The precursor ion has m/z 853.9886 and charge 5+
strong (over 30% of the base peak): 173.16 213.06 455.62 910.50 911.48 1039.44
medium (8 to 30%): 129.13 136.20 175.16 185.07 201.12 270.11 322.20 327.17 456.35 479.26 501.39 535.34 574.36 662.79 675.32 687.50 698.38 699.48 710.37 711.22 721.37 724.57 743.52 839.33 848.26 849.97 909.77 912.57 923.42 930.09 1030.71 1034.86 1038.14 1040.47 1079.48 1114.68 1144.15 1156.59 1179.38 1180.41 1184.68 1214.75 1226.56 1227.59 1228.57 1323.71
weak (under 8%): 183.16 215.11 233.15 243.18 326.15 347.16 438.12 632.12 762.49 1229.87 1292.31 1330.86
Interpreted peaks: [(175.16, "y1"), (347.16, "y3"), (535.34, "y5"), (698.38, "y6"), (910.50, "y8"), (1039.44, "y9"), (1323.71, "y36+++"), (201.12, "b2"), (456.35, "b8++"), (1144.15, "b20++"), (183.16, "b2-H2O"), (173.16, "a2"), (270.11, "a3"), (136.20, "imm. Y"), (699.48, "y6 iso1")]
ID: SLPEHFQ[Deamidated]AEPYGLEDDTRSLAADDEGGPDLEPDYSTATR (doubtful) / SLPEHFQAEPYGLEDDTRSLAADDEGGPDLEPDYSTATR via the M+1 peak (doubtful)

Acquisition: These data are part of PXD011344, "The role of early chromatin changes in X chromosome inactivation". Sample species: Mus musculus. Sample details: strain: TX1072 female embryonic stem cell line or derived clone; material: embryonic stem cell nuclear extract; extract: anti-FLAG immunoprecipitation, on-bead digest. The peptides come from proteins digested with trypsin. Acquired on Orbitrap Fusion with HCD. MS2 resolution: low (0.5 m/z tolerance).